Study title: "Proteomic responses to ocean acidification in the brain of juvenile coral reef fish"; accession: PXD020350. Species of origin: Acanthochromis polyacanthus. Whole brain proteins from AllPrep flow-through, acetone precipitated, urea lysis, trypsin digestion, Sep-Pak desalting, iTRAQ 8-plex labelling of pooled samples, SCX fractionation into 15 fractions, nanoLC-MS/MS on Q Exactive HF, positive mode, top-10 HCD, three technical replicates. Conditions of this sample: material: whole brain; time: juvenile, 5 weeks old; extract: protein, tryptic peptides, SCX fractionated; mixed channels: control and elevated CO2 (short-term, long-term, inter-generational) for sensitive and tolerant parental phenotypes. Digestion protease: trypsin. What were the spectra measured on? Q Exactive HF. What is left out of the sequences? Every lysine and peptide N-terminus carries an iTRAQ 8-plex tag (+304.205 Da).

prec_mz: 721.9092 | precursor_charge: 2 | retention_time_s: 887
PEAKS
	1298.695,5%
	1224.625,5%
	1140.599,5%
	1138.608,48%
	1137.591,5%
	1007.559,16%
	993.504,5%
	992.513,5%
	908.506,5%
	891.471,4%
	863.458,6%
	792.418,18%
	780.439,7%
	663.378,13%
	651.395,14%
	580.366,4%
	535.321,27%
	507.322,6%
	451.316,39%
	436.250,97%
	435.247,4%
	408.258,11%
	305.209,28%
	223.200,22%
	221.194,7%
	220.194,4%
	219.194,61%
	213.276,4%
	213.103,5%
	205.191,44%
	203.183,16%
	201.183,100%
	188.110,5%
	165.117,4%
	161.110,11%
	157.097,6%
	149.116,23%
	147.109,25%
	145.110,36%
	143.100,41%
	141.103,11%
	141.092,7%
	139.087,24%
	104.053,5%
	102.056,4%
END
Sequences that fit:
- MVQEAEK 99%
Modifications: only the fixed ones
Elemental formula: C48[13C]14H107N15[15N]2O19S
Mass error: -1.5 ppm
Share of listed intensity explained: 37%
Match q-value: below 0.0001
Neutral mass: 1441.804 Da
Peak labels:
102.056 → imm(E)
104.053 → imm(M)
305.209 → whole tag
408.258 → a1
436.250 → b1
451.316 → y1
507.322 → a2
535.321 → b2
580.366 → y2
651.395 → y3
663.378 → b3
780.439 → y4
792.418 → b4
863.458 → b5
891.471 → y5-NH3
908.506 → y5
992.513 → b6
1007.559 → y6